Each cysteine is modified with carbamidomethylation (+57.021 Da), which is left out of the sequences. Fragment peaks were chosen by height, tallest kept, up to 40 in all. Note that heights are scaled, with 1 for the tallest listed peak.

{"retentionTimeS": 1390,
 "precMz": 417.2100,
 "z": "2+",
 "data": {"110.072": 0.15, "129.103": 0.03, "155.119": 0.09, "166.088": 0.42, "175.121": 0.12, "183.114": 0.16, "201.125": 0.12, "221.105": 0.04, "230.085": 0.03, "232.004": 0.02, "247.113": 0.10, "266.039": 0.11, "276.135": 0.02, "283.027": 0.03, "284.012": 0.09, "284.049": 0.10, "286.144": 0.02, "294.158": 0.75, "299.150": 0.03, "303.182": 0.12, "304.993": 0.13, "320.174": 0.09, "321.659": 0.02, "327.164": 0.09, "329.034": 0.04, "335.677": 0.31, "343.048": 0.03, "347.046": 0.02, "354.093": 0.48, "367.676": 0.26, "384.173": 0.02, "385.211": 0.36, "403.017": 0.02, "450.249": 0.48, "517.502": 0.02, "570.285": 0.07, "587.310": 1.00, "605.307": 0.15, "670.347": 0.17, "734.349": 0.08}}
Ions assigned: y4 = 587.310; y4²⁺ = 294.158; y3 = 450.249; precursor-CH4SO²⁺ = 385.211; y5-CH4SO²⁺ = 335.677; y5²⁺ = 367.676; y5-CH4SO = 670.347; b2-CH4SO = 183.114; H immonium = 110.072; y1 = 175.121; y2 = 303.182; b2 = 247.113; b3-CH4SO = 320.174; y5 = 734.349; y4-NH3 = 570.285; b3 = 384.173; int(FQ) = 276.135
Peptide matches:
1) VM(ox)HFQR: 0.99
Formula: C36H56N12O9S; Calculated monoisotopic mass: 832.4014 Da; Error: +4.9 ppm; Share of listed intensity explained: 66%; Backbone bonds with an ion: 5 of 5; From protein: Large ribosomal subunit protein uL10m (MRPL10, Q7Z7H8); Protein's organism: Homo sapiens

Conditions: Derived from Homo sapiens. Proteins were cut into peptides with trypsin. MS2 fragmentation method: HCD.